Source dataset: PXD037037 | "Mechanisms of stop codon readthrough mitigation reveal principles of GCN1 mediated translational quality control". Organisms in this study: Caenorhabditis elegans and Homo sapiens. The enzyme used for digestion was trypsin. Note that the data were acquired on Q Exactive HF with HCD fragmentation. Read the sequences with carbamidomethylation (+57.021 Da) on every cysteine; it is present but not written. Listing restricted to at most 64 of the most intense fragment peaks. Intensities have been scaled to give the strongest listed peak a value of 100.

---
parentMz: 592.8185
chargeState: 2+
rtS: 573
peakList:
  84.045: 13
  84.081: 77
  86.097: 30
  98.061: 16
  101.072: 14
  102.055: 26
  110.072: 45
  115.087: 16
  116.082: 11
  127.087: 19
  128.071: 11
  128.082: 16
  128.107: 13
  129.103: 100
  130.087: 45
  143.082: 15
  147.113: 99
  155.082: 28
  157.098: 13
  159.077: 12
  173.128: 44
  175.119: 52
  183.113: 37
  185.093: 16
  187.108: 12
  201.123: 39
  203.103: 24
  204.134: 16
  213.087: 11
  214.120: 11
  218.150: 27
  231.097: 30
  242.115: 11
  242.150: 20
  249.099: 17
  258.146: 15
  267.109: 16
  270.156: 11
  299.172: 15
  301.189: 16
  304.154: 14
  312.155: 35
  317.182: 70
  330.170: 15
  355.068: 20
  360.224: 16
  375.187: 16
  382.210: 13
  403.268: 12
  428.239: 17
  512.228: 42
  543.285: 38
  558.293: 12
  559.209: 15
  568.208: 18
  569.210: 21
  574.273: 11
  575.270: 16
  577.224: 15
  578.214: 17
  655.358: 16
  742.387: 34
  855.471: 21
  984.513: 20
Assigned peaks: {"Imm-E-H2O": 84.045, "Imm-K-NH3": 84.081, "Imm-L/I": 86.097, "Imm-Q": 101.072, "Imm-E": 102.055, "Imm-H": 110.072, "y(1)-H2O": 129.103, "y(1)-NH3": 130.087, "y(1)": 147.113, "a(2)": 173.128, "b(2)-H2O": 183.113, "b(2)": 201.123, "b(3)-H2O": 312.155, "b(3)": 330.170, "y(3)": 403.268, "y(7)++": 428.239, "y(9)++": 543.285, "y(5)": 655.358, "y(6)": 742.387, "y(7)": 855.471, "y(8)": 984.513}
Peptide call: VTELSHDQKK 99%
Modifications: none | Molecular formula: C50H85N15O18 | Bond coverage: 7 of 9 | Protein match: 2-oxoglutarate dehydrogenase, mitochondrial (ogdh-1, O61199) | Neutral mass: 1183.622 Da